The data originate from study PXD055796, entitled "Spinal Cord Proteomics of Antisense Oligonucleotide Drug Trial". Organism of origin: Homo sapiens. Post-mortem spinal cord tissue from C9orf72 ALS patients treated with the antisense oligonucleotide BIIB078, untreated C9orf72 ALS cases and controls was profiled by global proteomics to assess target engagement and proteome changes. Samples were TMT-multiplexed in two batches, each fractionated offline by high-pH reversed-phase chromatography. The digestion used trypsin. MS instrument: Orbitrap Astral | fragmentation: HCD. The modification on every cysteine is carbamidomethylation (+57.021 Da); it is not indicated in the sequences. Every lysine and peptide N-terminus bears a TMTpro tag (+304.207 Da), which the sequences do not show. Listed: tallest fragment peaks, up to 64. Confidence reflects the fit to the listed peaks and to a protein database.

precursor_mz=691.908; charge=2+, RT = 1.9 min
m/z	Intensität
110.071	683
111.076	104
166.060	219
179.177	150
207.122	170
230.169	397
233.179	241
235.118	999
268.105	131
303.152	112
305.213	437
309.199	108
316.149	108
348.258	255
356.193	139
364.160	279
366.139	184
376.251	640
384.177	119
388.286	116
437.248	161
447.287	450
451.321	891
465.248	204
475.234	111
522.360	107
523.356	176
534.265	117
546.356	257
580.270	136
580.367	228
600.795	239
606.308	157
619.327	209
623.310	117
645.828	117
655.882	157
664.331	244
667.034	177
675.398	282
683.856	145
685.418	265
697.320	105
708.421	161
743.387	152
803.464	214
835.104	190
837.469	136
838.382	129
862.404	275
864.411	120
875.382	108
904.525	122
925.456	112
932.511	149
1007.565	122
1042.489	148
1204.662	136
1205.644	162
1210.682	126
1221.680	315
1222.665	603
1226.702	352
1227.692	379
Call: AAVEQEK
Confidence in the match: 99%
Calculated monoisotopic mass: 1381.8062 Da
Backbone bonds with an ion: 6 of 6
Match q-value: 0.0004
Source protein: Early endosome antigen 1 (EEA1, Q15075)
Neutral mass: 1381.801 Da
Residues the ladder does not order: none
Peak identities: 451.321: y1, 376.251: b1, 447.287: b2, 305.213: cleaved tag, 675.398: b4, 546.356: b3, 348.258: a1, 580.367: y2, 803.464: b5, 708.421: y3, 932.511: b6, 837.469: y4, 1007.565: y6